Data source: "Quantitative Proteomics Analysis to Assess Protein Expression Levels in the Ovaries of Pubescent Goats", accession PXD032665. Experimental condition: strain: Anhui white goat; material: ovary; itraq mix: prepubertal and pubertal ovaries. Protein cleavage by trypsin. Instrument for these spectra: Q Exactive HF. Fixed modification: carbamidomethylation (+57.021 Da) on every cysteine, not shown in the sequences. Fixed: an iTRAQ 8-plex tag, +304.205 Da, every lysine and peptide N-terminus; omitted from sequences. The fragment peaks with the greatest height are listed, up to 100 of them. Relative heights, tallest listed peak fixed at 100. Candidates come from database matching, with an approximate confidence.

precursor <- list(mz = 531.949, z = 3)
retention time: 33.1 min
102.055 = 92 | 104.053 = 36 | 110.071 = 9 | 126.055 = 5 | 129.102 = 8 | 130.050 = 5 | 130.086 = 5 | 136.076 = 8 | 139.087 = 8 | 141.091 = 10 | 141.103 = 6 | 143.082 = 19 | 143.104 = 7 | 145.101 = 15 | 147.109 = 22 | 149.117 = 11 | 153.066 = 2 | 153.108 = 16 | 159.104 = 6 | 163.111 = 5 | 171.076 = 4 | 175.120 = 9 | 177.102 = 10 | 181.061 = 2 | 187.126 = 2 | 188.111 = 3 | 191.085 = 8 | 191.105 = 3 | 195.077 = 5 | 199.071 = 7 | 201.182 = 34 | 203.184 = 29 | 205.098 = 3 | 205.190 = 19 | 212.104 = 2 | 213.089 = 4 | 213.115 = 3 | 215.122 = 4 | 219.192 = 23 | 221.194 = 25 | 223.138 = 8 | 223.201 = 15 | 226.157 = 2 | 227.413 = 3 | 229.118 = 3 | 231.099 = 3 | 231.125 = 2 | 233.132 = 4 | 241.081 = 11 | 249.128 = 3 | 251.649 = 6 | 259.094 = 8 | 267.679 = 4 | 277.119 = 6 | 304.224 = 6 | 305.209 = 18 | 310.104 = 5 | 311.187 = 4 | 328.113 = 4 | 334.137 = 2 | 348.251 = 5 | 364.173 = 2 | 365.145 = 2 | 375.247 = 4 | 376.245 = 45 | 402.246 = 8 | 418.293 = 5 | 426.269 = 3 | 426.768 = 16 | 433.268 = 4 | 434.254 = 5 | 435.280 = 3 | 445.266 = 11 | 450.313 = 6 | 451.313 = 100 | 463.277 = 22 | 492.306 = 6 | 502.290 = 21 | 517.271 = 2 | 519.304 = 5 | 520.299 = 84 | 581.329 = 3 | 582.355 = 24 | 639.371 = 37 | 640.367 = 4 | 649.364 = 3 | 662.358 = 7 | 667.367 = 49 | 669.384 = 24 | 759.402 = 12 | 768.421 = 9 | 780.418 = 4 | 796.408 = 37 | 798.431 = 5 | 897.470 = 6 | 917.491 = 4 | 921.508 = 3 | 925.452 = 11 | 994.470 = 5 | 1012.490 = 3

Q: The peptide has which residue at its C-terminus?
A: That is lysine (K).

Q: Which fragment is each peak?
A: E immonium (102.055), M immonium (104.053), y1^2+ (226.157), whole tag (305.209), GFE internal (334.137), a1 (348.251), b1 (376.245), a2 (435.280), b2-H2O (445.266), y1 (451.313), b2 (463.277), a3 (492.306), b3-H2O (502.290), b3 (520.299), y2 (582.355), a4 (639.371), b4-H2O (649.364), b4 (667.367), y3 (669.384), y4-H2O (780.418), b5 (796.408), y4 (798.431), b6 (925.452), b7-H2O (994.470), b7 (1012.490)

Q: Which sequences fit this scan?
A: ASGFEESMK (very high)

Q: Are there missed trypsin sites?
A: No missed cleavages.

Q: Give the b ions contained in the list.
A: b1, b2, b3, b4, b5, b6 and b7.

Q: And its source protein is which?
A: Pre-mRNA-processing-splicing factor 8 (A0A8C2RQZ4), residues 1506 to 1514 (other genes whose proteins hold it: 2).